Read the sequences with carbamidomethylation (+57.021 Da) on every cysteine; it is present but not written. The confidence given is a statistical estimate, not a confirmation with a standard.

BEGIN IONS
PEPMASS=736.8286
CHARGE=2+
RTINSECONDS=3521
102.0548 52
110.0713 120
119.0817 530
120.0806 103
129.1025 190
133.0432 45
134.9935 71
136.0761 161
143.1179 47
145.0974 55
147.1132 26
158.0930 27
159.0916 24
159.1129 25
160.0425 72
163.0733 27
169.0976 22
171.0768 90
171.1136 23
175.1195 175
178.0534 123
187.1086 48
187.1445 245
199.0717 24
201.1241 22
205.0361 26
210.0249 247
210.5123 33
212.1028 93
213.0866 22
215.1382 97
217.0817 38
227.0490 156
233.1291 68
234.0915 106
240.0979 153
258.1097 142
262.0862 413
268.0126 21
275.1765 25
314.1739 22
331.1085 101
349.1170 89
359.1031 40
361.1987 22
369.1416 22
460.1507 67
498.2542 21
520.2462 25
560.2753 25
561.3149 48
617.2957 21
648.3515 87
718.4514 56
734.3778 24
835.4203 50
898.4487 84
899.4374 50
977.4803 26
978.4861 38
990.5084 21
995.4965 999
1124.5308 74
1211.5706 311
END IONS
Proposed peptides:
* TCSEPYSSSLWR | 99%
Modifications: only the fixed ones; Precursor mass error: +1.7 ppm; Backbone bonds with an ion: 8 of 11; Source protein: Uncharacterized protein (BN1205_090790, A0A125YJX6); Protein positions: 384-395; Protein's organism: Toxoplasma gondii; Precursor neutral mass: 1471.643 Da; Stretches of unproven order: T1-C2, Y6-S7, S9-L10
Peaks accounted for:
995.4965  y8
262.0862  b2
1211.5706  y10
175.1195  y1
136.0761  Imm-Y
234.0915  a2
331.1085  b3-H2O
349.1170  b3
648.3515  y5
898.4487  y7
1124.5308  y9
460.1507  b4-H2O
102.0548  Imm-E
561.3149  y4
133.0432  Imm-C(cam)
217.0817  SE internal
158.0930  y1-NH3
977.4803  y8-H2O
199.0717  SE-H2O internal
159.0916  Imm-W
361.1987  y2
201.1241  SL internal
498.2542  y8²⁺

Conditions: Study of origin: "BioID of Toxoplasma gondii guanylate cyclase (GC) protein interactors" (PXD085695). organism=Toxoplasma gondii RH. Sample conditions: strain: RH; material: tachyzoites (purified from human foreskin fibroblasts); treatment: biotin 160 µM; time: 18 h; medium: D10 medium on human foreskin fibroblasts; extract: streptavidin pull-down of biotinylated proteins, on-bead trypsin digest. The proteins underwent trypsin digestion. MS instrument: Q Exactive.